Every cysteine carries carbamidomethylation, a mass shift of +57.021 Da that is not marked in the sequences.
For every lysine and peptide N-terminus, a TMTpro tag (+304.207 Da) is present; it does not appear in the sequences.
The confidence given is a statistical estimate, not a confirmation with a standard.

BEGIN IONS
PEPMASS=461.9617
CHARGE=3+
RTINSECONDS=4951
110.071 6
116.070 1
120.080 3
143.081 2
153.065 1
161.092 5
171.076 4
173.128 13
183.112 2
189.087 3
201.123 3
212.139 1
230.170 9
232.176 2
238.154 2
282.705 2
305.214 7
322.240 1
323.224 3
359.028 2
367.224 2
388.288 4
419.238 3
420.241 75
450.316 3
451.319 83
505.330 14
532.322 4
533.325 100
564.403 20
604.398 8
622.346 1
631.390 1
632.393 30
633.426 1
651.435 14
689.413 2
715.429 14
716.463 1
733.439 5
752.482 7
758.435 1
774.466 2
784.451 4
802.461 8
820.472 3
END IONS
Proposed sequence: DLVTSLK, 0.99
Modifications: only the fixed ones; Chemical formula: C50[13C]14H112N10[15N]4O18; Monoisotopic mass: 1382.8630 Da; Precursor mass error: +0.2 ppm; Intensity explained: 88%; From protein: Prolyl 4-hydroxylase subunit alpha-1 (P4ha1, Q60715); Location: 37-43; Taxon: Mus musculus; Order not shown by the fragments: none
Peak labels: 533.325 b2, 451.319 y1, 420.241 b1, 632.393 b3, 564.403 y2, 505.330 a2, 651.435 y3, 715.429 b4-H2O, 173.128 int VT-CO, 604.398 a3, 802.461 b5-H2O, 305.214 intact tag, 752.482 y4, 161.092 int TS-CO, 733.439 b4, 171.076 int TS-H2O, 189.087 int TS, 201.123 int VT, 820.472 b5, 282.705 y2^2+, 183.112 int VT-H2O, 633.426 y3-H2O

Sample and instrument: Taxonomy: Mus musculus. Experimental condition: material: chondrocytes; extract: total protein (unenriched); fraction: 12. The protein sample was treated with trypsin for digestion. The measurements were made on Orbitrap Fusion Lumos.